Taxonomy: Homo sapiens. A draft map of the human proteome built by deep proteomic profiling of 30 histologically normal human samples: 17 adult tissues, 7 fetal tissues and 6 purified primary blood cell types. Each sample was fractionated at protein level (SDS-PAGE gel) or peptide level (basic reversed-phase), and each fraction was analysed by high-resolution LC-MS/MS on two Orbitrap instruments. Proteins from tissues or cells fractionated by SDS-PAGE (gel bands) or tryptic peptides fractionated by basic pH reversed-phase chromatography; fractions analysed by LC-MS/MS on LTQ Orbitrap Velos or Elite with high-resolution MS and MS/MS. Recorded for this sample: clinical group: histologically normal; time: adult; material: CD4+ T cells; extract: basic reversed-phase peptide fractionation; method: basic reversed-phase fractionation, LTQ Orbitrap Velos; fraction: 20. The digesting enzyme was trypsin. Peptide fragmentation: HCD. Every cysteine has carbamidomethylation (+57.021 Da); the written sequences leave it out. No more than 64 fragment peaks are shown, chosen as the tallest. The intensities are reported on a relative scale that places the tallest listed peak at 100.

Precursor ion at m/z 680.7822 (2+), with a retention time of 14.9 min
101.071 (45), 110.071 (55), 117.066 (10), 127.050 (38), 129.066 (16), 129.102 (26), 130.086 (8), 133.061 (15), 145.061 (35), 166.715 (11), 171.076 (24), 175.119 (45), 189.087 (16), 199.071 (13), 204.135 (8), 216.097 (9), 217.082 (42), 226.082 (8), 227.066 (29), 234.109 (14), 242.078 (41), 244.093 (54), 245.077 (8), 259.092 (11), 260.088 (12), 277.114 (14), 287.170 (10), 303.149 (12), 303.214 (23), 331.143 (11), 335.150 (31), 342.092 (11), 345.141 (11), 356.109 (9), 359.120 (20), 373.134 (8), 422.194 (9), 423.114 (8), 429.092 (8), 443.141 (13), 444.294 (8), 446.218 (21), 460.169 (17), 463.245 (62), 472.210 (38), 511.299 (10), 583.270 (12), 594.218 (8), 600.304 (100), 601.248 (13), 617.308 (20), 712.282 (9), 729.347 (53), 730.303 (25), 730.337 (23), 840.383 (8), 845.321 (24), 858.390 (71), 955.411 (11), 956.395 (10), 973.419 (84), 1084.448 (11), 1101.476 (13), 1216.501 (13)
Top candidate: [Carbamyl]-TDQDEEHCRK
Confidence: firm
Mods: carbamylation on the N-terminus
Elemental formula: C51H81N19O23S
Calculated mass: 1359.5473 Da
Mass error: +1.8 ppm
Explained intensity: 61%
Protein: Proteasomal ubiquitin receptor ADRM1 (ADRM1, Q16186)
Organism: Homo sapiens
Ions assigned: y4 600.304 | y7 973.419 | y6 858.390 | y3 463.245 | immonium H 110.071 | internal DQ 244.093 | y5 729.347 | immonium Q 101.071 | internal DE-CO 217.082 | b2-H2O 242.078 | b1 145.061 | internal DE-H2O 227.066 | y1-H2O 129.102 | y2 303.214 | y3-NH3 446.218 | internal DQD 359.120 | y9 1216.501 | y8 1101.476 | b2 260.088 | y8-NH3 1084.448 | y7-H2O 955.411 | internal EE 259.092 | a1 117.066 | y7-NH3 956.395 | internal DQ-CO 216.097 | internal QDE 373.134 | y6-H2O 840.383 | y1-NH3 130.086 | internal DE 245.077